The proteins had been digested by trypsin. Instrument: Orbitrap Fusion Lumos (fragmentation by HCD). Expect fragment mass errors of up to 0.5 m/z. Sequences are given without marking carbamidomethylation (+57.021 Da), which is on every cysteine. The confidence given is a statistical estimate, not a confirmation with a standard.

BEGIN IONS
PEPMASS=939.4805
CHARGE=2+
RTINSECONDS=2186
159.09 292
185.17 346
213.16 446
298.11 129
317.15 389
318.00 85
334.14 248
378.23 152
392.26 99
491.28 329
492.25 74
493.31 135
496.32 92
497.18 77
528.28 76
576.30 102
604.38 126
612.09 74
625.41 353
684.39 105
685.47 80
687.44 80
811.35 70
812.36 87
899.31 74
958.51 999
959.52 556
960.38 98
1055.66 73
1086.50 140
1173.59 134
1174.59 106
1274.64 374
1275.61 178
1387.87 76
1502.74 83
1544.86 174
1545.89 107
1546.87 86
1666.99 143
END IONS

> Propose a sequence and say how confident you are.
IVYDITSKPPSTIEWE (very strong, 99%)

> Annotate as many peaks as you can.
958.51: y8, 959.52: y8 iso1, 213.16: b2, 317.15: y2-NH3, 1274.64: y11, 185.17: a2, 491.28: b4, 159.09: immonium W, 334.14: y2, 1275.61: y11 iso1, 1544.86: b14, 1086.50: y9, 1173.59: y10, 604.38: b5, 1545.89: b14 iso1, 1174.59: y10 iso1, 576.30: y4, 1502.74: y13, 687.44: b6-H2O, 492.25: b4 iso1

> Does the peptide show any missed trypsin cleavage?
No, none.

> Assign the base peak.
The identity of the m/z 958.51 peak is y8: the last 8 residues (PPSTIEWE), charge 1+.